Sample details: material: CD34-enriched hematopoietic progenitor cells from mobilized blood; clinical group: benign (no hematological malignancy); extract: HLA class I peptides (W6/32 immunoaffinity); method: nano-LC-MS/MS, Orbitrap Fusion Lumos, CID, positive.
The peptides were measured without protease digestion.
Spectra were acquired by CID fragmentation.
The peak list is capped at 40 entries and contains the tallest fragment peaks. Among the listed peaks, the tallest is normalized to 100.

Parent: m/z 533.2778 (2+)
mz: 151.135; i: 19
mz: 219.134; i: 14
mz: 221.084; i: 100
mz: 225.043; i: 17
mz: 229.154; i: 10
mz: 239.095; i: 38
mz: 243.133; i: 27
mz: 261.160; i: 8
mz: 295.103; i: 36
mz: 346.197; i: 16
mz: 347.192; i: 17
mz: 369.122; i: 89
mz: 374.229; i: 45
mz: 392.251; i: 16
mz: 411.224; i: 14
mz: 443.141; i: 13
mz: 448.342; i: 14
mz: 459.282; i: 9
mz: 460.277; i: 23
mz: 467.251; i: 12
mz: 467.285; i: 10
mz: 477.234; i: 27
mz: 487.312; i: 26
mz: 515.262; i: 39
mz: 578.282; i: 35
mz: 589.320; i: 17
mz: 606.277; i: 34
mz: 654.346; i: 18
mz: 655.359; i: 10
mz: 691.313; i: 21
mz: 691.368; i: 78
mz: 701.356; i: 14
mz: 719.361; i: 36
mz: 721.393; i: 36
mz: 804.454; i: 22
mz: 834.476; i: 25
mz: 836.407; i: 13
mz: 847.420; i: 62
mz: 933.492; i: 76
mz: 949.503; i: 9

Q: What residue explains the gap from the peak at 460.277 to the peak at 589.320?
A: The observed gap, 129.043, agrees with the residue mass of glutamate (E), 129.043.

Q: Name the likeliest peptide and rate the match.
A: SLFEELQSL
Confidence: fairly high, 85%
Other contenders: FTLDEIQSL - very low, 10%

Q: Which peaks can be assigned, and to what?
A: y2 = 219.134; y3 = 347.192; y4 = 460.277; b4 = 477.234; a5 = 578.282; y5 = 589.320; b5 = 606.277; a6 = 691.368; b6-H2O = 701.356; b6 = 719.361; b7 = 847.420

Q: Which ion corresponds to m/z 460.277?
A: m/z 460.277 is assigned as y4, that is, the last 4 residues (LQSL), charge 1+.